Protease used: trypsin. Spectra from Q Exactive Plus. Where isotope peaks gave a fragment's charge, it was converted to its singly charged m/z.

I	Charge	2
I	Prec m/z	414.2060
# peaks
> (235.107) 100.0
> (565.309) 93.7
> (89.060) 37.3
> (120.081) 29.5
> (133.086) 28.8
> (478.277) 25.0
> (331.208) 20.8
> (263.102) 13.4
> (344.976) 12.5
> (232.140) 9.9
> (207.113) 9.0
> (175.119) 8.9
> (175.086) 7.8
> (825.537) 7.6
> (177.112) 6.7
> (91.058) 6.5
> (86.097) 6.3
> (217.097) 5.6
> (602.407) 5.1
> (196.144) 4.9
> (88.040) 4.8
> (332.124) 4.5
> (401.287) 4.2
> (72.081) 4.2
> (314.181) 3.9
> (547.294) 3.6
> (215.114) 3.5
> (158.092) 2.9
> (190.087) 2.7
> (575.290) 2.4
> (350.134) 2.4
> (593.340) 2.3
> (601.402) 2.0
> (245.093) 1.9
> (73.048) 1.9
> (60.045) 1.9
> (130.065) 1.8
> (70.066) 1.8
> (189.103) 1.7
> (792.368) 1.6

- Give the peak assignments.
  235.11 → a2+
565.31 → y5+
120.08 → Imm-F
478.28 → y4+
331.21 → y3+
263.10 → b2+
232.14 → y2+
175.12 → y1+
88.04 → a1+
332.12 → b3-H2O+
72.08 → Imm-V
314.18 → y3-NH3+
547.29 → y5-H2O+
215.11 → y2-NH3+
158.09 → y1-NH3+
350.13 → b3+
245.09 → b2-H2O+
60.05 → Imm-S

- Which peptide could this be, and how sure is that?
  DFSFVGR, secure

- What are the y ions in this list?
  y1, y2, y3, y4 and y5.